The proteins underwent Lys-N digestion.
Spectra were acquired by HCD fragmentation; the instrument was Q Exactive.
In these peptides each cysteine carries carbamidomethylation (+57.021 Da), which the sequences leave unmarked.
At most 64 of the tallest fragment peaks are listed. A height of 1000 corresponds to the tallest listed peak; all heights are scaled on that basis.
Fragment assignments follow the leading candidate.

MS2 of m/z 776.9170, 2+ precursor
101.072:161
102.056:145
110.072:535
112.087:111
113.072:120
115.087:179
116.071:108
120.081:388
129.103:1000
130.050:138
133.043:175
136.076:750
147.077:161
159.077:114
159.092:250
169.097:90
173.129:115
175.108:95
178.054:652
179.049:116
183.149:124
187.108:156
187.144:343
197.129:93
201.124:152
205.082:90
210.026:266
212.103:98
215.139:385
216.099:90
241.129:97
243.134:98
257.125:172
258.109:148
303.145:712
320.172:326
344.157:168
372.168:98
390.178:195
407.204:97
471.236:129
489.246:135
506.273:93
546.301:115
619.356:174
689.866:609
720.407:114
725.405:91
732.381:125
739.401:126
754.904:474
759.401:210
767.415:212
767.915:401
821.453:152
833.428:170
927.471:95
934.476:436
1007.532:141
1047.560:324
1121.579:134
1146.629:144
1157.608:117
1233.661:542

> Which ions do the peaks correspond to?
112.087 Imm-R-NH3, 136.076 Imm-Y, 159.092 Imm-W, 169.097 internal SV-H2O, 175.108 y2, 187.108 internal SV, 187.144 internal IT-CO, 197.129 internal IT-H2O, 215.139 internal IT, 216.099 internal NT, 303.145 b2-NH3, 320.172 b2, 390.178 b3-NH3, 407.204 b3, 489.246 b4-NH3, 506.273 b4, 546.301 y5, 619.356 b5, 689.866 b11^2, 720.407 b6, 732.381 y6, 739.401 b12^2, 767.915 prec-H2O^2, 821.453 b7, 833.428 y7, 934.476 y8, 1007.532 b8, 1047.560 y9, 1121.579 b9, 1146.629 y10, 1233.661 y11

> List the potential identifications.
- YRSVITTWNTRVG | 99%

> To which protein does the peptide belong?
VWFA domain-containing protein (A0A1I8JFZ9), residues 1103 to 1115; number of other genes with the same peptide: 11.

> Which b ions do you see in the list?
b2, b3, b4, b5, b6, b7, b8, b9, b11 and b12.